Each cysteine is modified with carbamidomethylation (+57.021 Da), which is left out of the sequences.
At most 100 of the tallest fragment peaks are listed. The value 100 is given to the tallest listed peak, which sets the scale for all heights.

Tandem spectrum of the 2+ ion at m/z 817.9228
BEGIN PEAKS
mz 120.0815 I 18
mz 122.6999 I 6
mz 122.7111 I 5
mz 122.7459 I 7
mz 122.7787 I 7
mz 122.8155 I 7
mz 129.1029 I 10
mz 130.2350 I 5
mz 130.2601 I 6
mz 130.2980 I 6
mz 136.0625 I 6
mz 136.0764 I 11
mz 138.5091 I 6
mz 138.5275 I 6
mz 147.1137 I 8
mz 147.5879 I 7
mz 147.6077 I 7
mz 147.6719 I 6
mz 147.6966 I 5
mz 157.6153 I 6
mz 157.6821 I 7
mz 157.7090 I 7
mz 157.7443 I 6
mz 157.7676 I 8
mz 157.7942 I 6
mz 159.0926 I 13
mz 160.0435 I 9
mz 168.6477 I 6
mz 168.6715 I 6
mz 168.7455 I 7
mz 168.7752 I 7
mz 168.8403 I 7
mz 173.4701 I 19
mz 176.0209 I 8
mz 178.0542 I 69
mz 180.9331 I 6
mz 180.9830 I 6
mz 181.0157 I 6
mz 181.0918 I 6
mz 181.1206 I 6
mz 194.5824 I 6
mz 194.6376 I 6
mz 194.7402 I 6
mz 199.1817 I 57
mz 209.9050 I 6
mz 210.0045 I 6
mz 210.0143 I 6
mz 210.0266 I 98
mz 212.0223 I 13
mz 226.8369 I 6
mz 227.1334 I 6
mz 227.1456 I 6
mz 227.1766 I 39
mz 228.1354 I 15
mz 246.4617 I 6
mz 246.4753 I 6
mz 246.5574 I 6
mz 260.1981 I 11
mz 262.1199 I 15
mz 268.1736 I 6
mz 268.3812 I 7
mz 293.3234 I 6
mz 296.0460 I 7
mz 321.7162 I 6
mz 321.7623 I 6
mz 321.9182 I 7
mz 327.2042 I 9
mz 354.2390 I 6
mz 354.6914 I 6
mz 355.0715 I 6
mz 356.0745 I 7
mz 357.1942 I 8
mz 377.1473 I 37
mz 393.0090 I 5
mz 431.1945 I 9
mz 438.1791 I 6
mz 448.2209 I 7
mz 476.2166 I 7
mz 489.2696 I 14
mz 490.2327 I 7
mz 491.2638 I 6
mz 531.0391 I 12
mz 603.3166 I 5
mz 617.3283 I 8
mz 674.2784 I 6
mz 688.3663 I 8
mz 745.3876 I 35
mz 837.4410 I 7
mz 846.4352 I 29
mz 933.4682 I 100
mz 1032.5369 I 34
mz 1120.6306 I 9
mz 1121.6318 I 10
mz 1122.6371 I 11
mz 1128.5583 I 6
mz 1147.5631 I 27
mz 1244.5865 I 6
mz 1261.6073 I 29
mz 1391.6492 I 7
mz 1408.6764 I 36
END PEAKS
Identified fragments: 147.1137: y1 | 260.1981: y2 | 489.2696: y4 | 617.3283: y5 | 688.3663: y6 | 745.3876: y7 | 846.4352: y8 | 933.4682: y9 | 1032.5369: y10 | 1147.5631: y11 | 1261.6073: y12 | 1408.6764: y13 | 227.1766: b2 | 603.3166: b5 | 129.1029: y1-H2O | 1244.5865: y12-NH3 | 1391.6492: y13-NH3 | 199.1817: a2 | 377.1473: FND internal | 476.2166: FNDV internal | 490.2327: IFND internal | 120.0815: imm. F
Peptide: LIFNDVSTGAQNDLK
Probability: 0.99
Modifications: none | Mass error: -0.1 ppm | Share of listed intensity explained: 43% | Cleavages seen: 12 of 14 | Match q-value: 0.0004 | Protein: ATP-dependent zinc metalloprotease FtsH (FtsH, Q1Q1P0) | Neutral mass: 1633.831 Da | Order not fixed by the main ion series: N12-D13

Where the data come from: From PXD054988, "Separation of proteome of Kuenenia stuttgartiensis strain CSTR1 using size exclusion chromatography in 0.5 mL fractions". Sample species: Candidatus Kuenenia stuttgartensis. Sample conditions: run type: fraction series; strain: CSTR1; material: cell extract; extract: size exclusion fraction F4 (0.5 mL); fraction: F4. Digestion: trypsin. MS/MS on Orbitrap Fusion, fragmentation by HCD.